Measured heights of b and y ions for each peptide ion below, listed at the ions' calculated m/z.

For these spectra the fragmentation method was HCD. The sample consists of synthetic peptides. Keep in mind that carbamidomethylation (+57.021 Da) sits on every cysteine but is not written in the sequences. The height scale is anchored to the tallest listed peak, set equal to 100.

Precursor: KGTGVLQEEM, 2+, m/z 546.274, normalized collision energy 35
150.0583	100	y1
186.1237	4	b2
278.6763	4	b6^2
279.1009	6	y2
287.1714	9	b3
342.7056	5	b7^2
344.1928	2	b4
407.2269	3	b8^2
408.1435	2	y3
443.2613	33	b5
556.3453	28	b6
684.4039	18	b7
813.4465	22	b8
942.4891	12	b9

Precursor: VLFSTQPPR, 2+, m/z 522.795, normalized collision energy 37
175.1190	9	y1
213.1598	27	b2
272.1717	3	y2
360.2282	1	b3
369.2245	34	y3
497.2831	8	y4
598.3307	17	y5
685.3628	53	y6
832.4312	100	y7
945.5153	9	y8

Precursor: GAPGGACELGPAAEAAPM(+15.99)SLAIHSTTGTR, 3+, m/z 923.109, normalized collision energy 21
411.1987	14	b6
694.3536	43	y13^2
813.3560	43	b9
870.3774	29	b10
949.4755	57	y19^2
977.9862	100	y20^2
1034.5282	29	y21^2
1179.0648	29	y23^2

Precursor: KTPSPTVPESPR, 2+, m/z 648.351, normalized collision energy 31
230.1499	17	b2
359.2037	7	y3
414.2347	3	b4
441.7376	67	y8^2
485.2536	9	y9^2
533.7800	47	y10^2
584.3038	13	y11^2
585.2991	64	y5
684.3675	7	y6
711.4036	1	b7
785.4152	9	y7
882.4680	60	y8
969.5000	19	y9
1066.5527	100	y10
1167.6005	10	y11

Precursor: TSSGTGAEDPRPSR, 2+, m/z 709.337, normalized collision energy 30
359.2037	5	y3
612.3576	100	y5
615.2971	2	y12^2
691.2893	2	b8
806.3163	39	b9

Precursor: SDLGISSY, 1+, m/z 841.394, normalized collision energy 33
182.0812	7	y1
203.0663	3	b2
269.1132	22	y2
316.1503	100	b3
356.1452	4	y3
373.1718	33	b4
486.2558	12	b5
526.2507	7	y5
573.2878	6	b6

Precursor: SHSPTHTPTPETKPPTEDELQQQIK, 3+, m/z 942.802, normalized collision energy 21
147.1128	3	y1
225.0982	17	b2
312.1302	20	b3
637.2940	9	b12^2
647.2896	9	b6
701.3415	57	b13^2
713.3646	100	y12^2
748.3373	14	b7
749.8679	6	b14^2
777.4121	6	y13^2
827.9360	17	y14^2
886.4993	6	y7
940.9836	9	y16^2
946.4377	9	b9
970.9529	11	b18^2
1040.0338	26	y18^2
1090.5577	14	y19^2
1092.0162	6	b20^2
1172.5331	9	b11
1258.1373	23	y22^2
1301.6534	17	y23^2
1340.6461	3	b24^2
1401.6757	29	b13
1425.7220	31	y12

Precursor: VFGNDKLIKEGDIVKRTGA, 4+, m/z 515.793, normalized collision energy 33
247.1441	6	b2
316.1979	3	y6^2
372.7400	9	y7^2
404.2252	5	y4
458.7642	7	y9^2
509.9788	5	y14^3
523.2855	11	y10^2
532.3202	15	y5
548.3210	5	y15^3
586.3354	8	y16^3
587.3329	18	y11^2
605.3425	100	y17^3
631.3886	17	y6
643.8750	14	y12^2
654.3654	87	y18^3
658.8459	2	b12^2
700.4170	16	y13^2
744.4727	6	y7
764.4645	8	y14^2
821.9780	5	y15^2
859.4996	2	y8
878.9995	2	y16^2
907.5101	3	y17^2
916.5211	9	y9
1045.5636	5	y10
1173.6586	2	y11

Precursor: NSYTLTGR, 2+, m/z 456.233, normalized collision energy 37
175.1190	25	y1
202.0822	19	b2
232.1404	12	y2
333.1881	36	y3
365.1456	8	b3
446.2722	46	y4
547.3198	100	y5
710.3832	46	y6
797.4152	12	y7

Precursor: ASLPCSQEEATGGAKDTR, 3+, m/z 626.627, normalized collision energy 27
159.0764	3	b2
272.1605	2	b3
276.1666	19	y2
567.7729	1	y11^2
631.8022	2	y12^2
675.3182	7	y13^2
704.3686	2	y7
755.3336	9	y14^2
803.8599	100	y15^2
860.4020	4	y16^2

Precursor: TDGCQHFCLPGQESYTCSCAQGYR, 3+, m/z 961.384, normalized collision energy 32
175.1190	17	y1
217.0819	6	b2
338.1823	7	y2
395.2037	32	y3
501.2000	7	y8^2
503.6789	4	b8^2
523.2623	20	y4
551.7239	7	y9^2
594.2994	23	y5
608.7473	5	b10^2
699.2515	16	b6
701.2874	8	b12^2
754.3301	25	y6
765.8087	8	b13^2
841.3621	59	y7
846.3199	26	b7
882.3593	27	y15^2
1001.3928	70	y8
1006.3506	42	b8
1092.4508	11	y18^2
1102.4404	100	y9
1119.4346	93	b9
1265.5038	40	y10
1273.5089	8	b11
1352.5358	41	y11
1354.5171	10	b23^2
1401.5674	5	b12
1481.5784	21	y12

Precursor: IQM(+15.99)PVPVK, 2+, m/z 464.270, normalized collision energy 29
147.1128	42	y1
221.6548	12	y4^2
242.1499	64	b2
270.1812	5	y5^2
343.2340	100	y3
343.6989	18	y6^2
389.1853	28	b3
407.7282	27	y7^2
442.3024	21	y4
539.3552	65	y5
585.3065	10	b5
686.3906	87	y6
814.4492	16	y7